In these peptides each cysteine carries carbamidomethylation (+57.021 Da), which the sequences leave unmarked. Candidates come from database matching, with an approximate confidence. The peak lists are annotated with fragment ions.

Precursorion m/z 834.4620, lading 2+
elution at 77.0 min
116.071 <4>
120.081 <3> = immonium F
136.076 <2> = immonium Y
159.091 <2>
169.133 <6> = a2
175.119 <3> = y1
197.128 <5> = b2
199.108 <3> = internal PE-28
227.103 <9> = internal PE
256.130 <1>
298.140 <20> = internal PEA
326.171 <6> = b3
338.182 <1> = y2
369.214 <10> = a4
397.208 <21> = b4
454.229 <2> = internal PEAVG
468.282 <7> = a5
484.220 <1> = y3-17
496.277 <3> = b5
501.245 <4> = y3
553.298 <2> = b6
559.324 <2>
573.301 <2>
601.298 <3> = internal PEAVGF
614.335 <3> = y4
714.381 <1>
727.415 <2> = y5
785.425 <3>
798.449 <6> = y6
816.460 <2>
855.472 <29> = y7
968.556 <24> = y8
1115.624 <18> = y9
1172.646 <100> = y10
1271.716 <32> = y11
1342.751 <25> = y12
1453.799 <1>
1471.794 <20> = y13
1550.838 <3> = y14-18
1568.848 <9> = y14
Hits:
- VPEAVGFLGALIYYR: 99%
Modifications: none
Molecular formula: C81H122N18O20
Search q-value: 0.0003
Precursor neutral mass: 1666.909 Da

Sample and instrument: Protein digestion was performed with trypsin. Instrument for these spectra: Orbitrap Exploris 480.